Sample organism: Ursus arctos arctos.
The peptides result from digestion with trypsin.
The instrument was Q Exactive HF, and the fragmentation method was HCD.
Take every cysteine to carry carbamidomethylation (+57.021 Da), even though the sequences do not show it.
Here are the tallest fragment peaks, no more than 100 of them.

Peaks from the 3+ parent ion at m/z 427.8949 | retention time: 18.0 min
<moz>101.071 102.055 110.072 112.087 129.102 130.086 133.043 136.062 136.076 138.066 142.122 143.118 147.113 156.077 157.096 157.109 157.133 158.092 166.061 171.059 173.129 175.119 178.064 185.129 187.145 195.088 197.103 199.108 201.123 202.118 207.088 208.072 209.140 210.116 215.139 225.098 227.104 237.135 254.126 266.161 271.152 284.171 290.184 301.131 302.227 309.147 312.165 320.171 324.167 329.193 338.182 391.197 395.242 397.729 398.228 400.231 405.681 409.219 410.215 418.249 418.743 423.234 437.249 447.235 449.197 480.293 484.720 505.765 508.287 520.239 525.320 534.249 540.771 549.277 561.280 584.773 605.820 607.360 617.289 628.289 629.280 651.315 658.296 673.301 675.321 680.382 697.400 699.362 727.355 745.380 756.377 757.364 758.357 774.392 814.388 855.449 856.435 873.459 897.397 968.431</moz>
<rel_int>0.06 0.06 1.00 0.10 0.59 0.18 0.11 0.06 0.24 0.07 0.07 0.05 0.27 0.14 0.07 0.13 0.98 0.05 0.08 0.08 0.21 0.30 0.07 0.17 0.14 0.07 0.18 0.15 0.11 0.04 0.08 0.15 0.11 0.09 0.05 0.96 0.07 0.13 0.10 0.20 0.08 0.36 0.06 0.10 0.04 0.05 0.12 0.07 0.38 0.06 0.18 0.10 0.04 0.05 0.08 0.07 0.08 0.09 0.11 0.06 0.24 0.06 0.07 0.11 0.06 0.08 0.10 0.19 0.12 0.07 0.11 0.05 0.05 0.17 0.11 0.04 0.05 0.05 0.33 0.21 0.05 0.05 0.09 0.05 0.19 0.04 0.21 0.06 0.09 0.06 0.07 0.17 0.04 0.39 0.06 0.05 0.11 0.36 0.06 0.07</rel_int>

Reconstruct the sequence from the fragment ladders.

The precursor ion at m/z 427.8949 carries charge 3+, so its neutral mass is 1280.663 Da.

y ions: C-terminus first, starting mass water plus a proton (19.018):
y1 147.113: +128.095 = K
y2 284.171: +137.058 = H
y3 447.235: +163.064 = Y
y4 561.280: +114.045 = N
y5 675.321: +114.041 = N
y6 774.392: +99.071 = V
y7 873.459: +99.067 = V
The gap from the last y ion to the whole peptide (MH+) is 408.21, which corresponds to unidentified residues

From the N-terminus, the b series, with one proton (1.007) as its origin:
b2 185.129: +184.122 = maybe A + L/I; order not shown
b4 409.219: +224.090 = maybe H + S; order not shown
b5 508.287: +99.068 = V
b6 607.360: +99.073 = V

The steps fix (184.122 Da)(224.090 Da)VVNNYHK, where a mass stands for residues that they leave open.

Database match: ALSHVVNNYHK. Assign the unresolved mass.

AL weighs 184.121, for the gap of 184.122.
SH weighs 224.091, for the gap of 224.090.
The peptide's calculated mass is 1280.663 Da.

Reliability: 0.99
Interpreted peaks:
- 110.072: H immonium
- 129.102: y1-18
- 130.086: y1-17
- 136.076: Y immonium
- 147.113: y1
- 157.133: a2
- 185.129: b2
- 266.161: y2-18
- 284.171: y2
- 320.171: internal LSH-18
- 324.167: internal SHV
- 338.182: internal LSH
- 409.219: b4
- 423.234: internal SHVV
- 437.249: internal LSHV
- 447.235: y3
- 480.293: a5
- 505.765: y8^2
- 508.287: b5
- 540.771: y9-17^2
- 549.277: y9^2
- 561.280: y4
- 605.820: y10^2
- 607.360: b6
- 658.296: y5-17
- 675.321: y5
- 757.364: y6-17
- 774.392: y6
- 856.435: y7-17
- 873.459: y7